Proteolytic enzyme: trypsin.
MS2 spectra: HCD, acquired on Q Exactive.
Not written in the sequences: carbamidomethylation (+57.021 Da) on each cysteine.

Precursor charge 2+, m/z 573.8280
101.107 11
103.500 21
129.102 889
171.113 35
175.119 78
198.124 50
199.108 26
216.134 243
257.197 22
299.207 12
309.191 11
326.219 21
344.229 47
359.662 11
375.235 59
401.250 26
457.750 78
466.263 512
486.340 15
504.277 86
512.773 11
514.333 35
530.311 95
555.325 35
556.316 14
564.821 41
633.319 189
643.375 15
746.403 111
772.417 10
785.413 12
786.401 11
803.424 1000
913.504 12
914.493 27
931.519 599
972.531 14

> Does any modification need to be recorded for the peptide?
No, nothing to report.

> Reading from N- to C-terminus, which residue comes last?
It is arginine (R).

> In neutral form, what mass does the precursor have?
Neutral mass: 1145.641 Da; formula: (m/z − 1.00728) × 2.

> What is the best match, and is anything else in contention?
1. SKKGIEESLR [near certain, 99%]

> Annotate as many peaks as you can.
imm. K 101.11 | GI internal 171.11 | y1 175.12 | b2-H2O 198.12 | b2-NH3 199.11 | b2 216.13 | KK internal 257.20 | KGI internal 299.21 | b3-H2O 326.22 | b3 344.23 | y3 375.24 | b4 401.25 | y8-NH3 2+ 457.75 | y8 2+ 466.26 | a5 486.34 | y4 504.28 | b5 514.33 | y9 2+ 530.31 | precursor-H2O 2+ 564.82 | y5 633.32 | b6 643.38 | y6 746.40 | b7 772.42 | y7-H2O 785.41 | y7-NH3 786.40 | y7 803.42 | y8-H2O 913.50 | y8-NH3 914.49 | y8 931.52 | b9 972.53

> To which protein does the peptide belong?
Hydroxyacyl-coenzyme A dehydrogenase, mitochondrial (HADH, Q16836), residues 66 to 75.

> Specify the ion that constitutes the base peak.
At m/z 803.424: y7, corresponding to the last 7 residues (GIEESLR), charge 1+.